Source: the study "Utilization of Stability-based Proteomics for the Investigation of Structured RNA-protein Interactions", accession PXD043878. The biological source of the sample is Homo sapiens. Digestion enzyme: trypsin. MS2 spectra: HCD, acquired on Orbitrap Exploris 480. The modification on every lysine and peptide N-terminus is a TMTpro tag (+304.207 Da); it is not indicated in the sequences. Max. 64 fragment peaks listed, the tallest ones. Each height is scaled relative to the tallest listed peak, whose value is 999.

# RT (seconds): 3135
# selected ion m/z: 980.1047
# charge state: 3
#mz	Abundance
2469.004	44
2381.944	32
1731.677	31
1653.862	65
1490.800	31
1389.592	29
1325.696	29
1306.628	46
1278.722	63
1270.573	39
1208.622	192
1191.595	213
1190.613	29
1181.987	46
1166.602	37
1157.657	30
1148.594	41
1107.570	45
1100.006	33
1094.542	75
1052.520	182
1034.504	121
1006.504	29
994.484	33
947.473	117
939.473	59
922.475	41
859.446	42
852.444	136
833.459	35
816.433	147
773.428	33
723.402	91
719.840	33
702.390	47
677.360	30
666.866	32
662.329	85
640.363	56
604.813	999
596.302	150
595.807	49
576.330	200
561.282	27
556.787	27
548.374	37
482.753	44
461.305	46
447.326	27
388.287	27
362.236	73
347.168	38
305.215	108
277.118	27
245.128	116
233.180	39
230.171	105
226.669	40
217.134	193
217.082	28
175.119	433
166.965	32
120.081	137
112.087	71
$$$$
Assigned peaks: 112.087 -> immonium R-NH3, 120.081 -> immonium F, 175.119 -> y1, 217.082 -> internal ES, 217.134 -> internal PF-CO, 245.128 -> internal PF, 277.118 -> internal FE, 305.215 -> intact tag, 362.236 -> b1, 461.305 -> b2, 482.753 -> y8^2, 576.330 -> b3, 595.807 -> y10-H2O^2, 596.302 -> y10-NH3^2, 604.813 -> y10^2, 662.329 -> y11^2, 702.390 -> y6-NH3, 719.840 -> y12^2, 723.402 -> b4, 816.433 -> y7-NH3, 833.459 -> y7, 852.444 -> b5, 939.473 -> b6, 947.473 -> y8-NH3, 1094.542 -> y9-NH3, 1181.987 -> y20^2, 1190.613 -> y10-H2O, 1191.595 -> y10-NH3, 1208.622 -> y10, 1270.573 -> b9, 1306.628 -> y11-NH3
Proposed peptide: GVDFESSEDDDDDPFMNTSSLRR, 99%
PTMs: only the fixed ones | Formula: C115[13C]7H185N31[15N]2O49S | Calculated monoisotopic mass: 2937.2895 Da | Explained intensity: 73% | Organism: Homo sapiens